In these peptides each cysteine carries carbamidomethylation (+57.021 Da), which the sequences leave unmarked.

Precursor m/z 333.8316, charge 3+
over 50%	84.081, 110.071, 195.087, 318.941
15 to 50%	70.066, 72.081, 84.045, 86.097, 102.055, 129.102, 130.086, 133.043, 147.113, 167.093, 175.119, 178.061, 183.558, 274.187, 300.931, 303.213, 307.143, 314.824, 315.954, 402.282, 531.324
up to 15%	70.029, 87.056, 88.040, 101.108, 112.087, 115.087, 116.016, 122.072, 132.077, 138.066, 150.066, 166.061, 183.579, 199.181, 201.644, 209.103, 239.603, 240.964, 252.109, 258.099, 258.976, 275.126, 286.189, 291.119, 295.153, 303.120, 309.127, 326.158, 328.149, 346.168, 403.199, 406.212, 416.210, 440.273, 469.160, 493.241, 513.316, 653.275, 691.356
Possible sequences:
1) GHNCEVRK | 0.99
Precursor error: +1.4 ppm; Intensity explained: 57%; Cleavages seen: 7 of 7; Neutral mass: 998.473 Da; Order not shown by the fragments: none
Annotated peaks:
imm(K-NH3)	84.081
imm(H)	110.071
b_2	195.087
y_1-H2O	129.102
imm(E)	102.055
imm(V)	72.081
imm(C(cam))	133.043
a_2	167.093
y_3	402.282
y_1	147.113
y_2	303.213
y_1-NH3	130.086
y_4	531.324
imm(E-H2O)	84.045
y_7 3+	314.824
y_3 2+	201.644
y_6 2+	403.199
imm(N)	87.056
b_3	309.127
b_4	469.160
imm(R-NH3)	112.087
b_3-H2O	291.119
y_2-NH3	286.189
y_5	691.356
y_4-H2O	513.316
imm(K)	101.108

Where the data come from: The sample material stems from Homo sapiens. These are HCD spectra.